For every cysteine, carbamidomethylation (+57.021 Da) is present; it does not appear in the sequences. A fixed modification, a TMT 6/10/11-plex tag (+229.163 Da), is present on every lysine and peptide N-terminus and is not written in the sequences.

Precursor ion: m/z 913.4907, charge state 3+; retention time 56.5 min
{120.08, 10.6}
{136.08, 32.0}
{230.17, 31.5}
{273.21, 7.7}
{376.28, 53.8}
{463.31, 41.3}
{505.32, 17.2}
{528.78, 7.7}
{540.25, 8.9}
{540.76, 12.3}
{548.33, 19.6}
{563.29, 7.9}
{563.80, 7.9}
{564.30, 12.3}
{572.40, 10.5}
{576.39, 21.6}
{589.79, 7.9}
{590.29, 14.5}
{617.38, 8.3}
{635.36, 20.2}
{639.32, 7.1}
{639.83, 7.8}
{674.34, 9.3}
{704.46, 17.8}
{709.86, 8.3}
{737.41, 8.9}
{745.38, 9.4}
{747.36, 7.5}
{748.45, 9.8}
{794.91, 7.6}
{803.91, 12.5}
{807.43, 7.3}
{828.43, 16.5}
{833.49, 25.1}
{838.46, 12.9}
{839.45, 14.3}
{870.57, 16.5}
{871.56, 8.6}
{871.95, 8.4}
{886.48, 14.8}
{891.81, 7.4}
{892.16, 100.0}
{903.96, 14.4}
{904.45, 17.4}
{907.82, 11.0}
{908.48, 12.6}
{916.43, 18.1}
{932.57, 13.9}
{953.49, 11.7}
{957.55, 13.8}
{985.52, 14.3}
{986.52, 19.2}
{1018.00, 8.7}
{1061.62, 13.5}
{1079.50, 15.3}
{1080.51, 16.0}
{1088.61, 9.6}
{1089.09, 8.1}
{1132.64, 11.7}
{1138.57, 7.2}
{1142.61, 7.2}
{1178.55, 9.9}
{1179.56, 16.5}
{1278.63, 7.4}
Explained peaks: 120.08 is imm. F | 230.17 is intact tag | 273.21 is a1 | 376.28 is y1 | 463.31 is y2 | 576.39 is y3 | 704.46 is y4 | 747.36 is b11++ | 794.91 is b12-H2O++ | 803.91 is b12++ | 833.49 is y5 | 892.16 is p-CH4SO+++ | 903.96 is b14++ | 904.45 is b14++ isotope | 907.82 is p-NH3+++ | 932.57 is y6 | 953.49 is b15++ | 957.55 is y15++ | 1018.00 is b16++ | 1061.62 is y7 | 1088.61 is y17++ | 1132.64 is y8 | 1138.57 is b18++ | 1178.55 is b8-NH3
Proposed peptide: AM[Oxidation]DFDRDVLNALAEVEQLSK (very high)
PTMs: oxidation on M2
Chemical formula: C113[13C]8H198N28[15N]2O39S
Monoisotopic mass: 2737.4362 Da
Error: +5.1 ppm
Share of listed intensity explained: 49%
Bond coverage: 11 of 19
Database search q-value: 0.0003
Source protein: Laminin subunit beta-1 (Lamb1, A0A8I5ZQ25)
Position in protein: 1492-1511
Taxon: Rattus norvegicus
Measured neutral mass: 2737.450 Da
Stretches of unproven order: A1-D3, F4-D5, R6-A11

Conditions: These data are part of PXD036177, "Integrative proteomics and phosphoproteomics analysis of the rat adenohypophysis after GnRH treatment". The analysed material came from Rattus norvegicus. Recorded for this sample: material: adenohypophysis; multiplexed conditions: negative control and GnRH (gonadorelin) treated. Enzymatic digestion was performed using trypsin. The instrument in this experiment was Q Exactive HF; ions were fragmented by HCD.